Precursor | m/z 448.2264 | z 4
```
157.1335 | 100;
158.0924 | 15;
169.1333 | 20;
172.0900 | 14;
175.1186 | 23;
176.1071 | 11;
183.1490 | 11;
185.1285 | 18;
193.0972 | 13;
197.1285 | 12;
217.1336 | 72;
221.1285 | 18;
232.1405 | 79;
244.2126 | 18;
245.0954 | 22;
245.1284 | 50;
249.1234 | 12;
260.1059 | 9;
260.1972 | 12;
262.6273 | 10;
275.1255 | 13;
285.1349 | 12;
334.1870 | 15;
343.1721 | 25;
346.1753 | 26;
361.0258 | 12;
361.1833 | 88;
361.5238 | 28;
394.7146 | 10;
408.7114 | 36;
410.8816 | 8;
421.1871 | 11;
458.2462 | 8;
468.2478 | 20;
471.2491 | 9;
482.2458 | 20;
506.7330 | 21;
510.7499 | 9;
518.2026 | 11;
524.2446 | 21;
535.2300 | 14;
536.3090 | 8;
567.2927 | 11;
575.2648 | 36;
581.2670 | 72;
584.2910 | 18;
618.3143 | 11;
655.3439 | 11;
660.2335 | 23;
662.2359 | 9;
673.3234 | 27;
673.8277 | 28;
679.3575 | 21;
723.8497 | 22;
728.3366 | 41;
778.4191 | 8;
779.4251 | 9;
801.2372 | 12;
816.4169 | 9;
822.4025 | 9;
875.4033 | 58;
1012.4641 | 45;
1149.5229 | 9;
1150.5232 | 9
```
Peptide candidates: {"VPFTPVHHFFGYEGR": 0.99}
Modified residues: none
Precursor mass error: +1.6 ppm
Organism: Entamoeba histolytica
Peak labels: 175.1186 = y1, 232.1405 = y2, 361.1833 = y3, 524.2446 = y4, 262.6273 = y4++, 581.2670 = y5, 728.3366 = y6, 875.4033 = y7, 1012.4641 = y8, 506.7330 = y8++, 1149.5229 = y9, 575.2648 = y9++, 673.3234 = y11++, 723.8497 = y12++, 197.1285 = b2, 778.4191 = b7, 458.2462 = b8++, 158.0924 = y1-NH3, 343.1721 = y3-H2O, 172.0900 = y3-H2O++, 169.1333 = a2, 217.1336 = int PF-CO, 221.1285 = int FT-CO, 245.1284 = int PF, 249.1234 = int FT, 275.1255 = int HH, 285.1349 = int HF, 334.1870 = int PVH, 346.1753 = int PFT, 471.2491 = int PVHH, 618.3143 = int PVHHF, 679.3575 = int PFTPVH, 673.8277 = y11++ isotope, 1150.5232 = y9 isotope

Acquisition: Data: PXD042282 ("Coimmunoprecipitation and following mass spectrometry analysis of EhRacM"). Species: Entamoeba histolytica HM-1:IMSS. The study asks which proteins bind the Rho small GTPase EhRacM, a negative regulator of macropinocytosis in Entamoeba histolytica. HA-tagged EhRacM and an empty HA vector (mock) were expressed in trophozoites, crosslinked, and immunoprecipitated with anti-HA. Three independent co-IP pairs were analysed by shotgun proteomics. Sample conditions: strain: HM-1:IMSS; material: trophozoites; genotype: HA-EhRacM overexpression; treatment: DSP crosslinking; medium: BIS medium; extract: anti-HA co-immunoprecipitation eluate. Protease for the digest: trypsin. Data acquired on Orbitrap Fusion Lumos.